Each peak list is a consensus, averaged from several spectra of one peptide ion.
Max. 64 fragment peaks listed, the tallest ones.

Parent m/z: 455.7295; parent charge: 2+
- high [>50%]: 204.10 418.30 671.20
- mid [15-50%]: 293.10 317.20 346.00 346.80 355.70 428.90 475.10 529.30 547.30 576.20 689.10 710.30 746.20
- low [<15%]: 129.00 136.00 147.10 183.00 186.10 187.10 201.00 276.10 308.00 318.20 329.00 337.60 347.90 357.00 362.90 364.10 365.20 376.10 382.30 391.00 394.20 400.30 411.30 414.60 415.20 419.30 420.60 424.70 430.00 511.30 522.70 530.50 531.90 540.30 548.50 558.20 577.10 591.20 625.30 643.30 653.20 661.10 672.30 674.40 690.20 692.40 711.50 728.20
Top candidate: EAYETLGK
Confidence in the match: confident, 99%
Mods: none | Bonds covered: 6 of 7 | From protein: Probable 5-methyltetrahydropteroyltriglutamate--homocysteine methyltransferase (met26, Q9UT19) | Taxon: Schizosaccharomyces pombe | Residues the ladder does not order: E1-A2
Peak annotations: 418.30 is y4; 204.10 is y2; 547.30 is y5; 355.70 is y6++; 475.10 is b4-H2O; 317.20 is y3; 346.80 is y6-H2O++; 576.20 is b5-H2O; 529.30 is y5-H2O; 346.00 is b3-H2O; 710.30 is y6; 136.00 is immonium Y; 147.10 is y1; 186.10 is y2-H2O; 183.00 is b2-H2O; 692.40 is y6-H2O; 419.30 is y4 isotope; 400.30 is y4-H2O; 201.00 is b2; 577.10 is b5-H2O isotope

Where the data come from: Origin (species): Schizosaccharomyces pombe. Fragmentation method: CID. Fragment masses are of low resolution, good to about 0.5 m/z.